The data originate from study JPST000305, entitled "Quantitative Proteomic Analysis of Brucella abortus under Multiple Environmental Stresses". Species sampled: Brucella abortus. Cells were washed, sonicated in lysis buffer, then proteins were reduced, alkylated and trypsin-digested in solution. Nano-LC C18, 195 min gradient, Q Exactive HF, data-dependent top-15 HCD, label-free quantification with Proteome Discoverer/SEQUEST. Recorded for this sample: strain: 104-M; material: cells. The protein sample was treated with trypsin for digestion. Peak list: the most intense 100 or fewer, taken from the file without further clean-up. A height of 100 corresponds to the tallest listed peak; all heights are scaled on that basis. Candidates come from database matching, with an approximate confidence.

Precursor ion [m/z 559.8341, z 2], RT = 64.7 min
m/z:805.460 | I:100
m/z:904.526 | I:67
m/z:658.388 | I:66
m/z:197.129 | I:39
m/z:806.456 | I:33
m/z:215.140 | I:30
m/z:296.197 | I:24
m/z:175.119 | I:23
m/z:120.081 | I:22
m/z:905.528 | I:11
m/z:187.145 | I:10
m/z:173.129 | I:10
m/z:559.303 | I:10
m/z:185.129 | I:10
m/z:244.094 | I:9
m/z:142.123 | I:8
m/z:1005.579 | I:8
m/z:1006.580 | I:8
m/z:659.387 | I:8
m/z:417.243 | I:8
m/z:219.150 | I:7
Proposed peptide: LTVFGALIER
Confidence in the match: 99%
Formula: C52H87N13O14; Precursor mass error: +3.7 ppm; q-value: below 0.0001; From protein: tRNA(Ile)-lysidine synthase (tilS, Q57BI8); Location: 304-313; Observed mass: 1117.654 Da; Stretches of unproven order: G5-L7, I8-E9
Identified fragments:
m/z 805.460: y7+
m/z 904.526: y8+
m/z 658.388: y6+
m/z 197.129: b2-H2O+
m/z 806.456: y7+ isotope
m/z 215.140: b2+
m/z 296.197: b3-H2O+
m/z 175.119: y1+
m/z 120.081: imm F
m/z 905.528: y8+ isotope
m/z 187.145: a2+
m/z 185.129: int. AL
m/z 1005.579: y9+
m/z 1006.580: y9+ isotope
m/z 659.387: y6+ isotope
m/z 417.243: y3+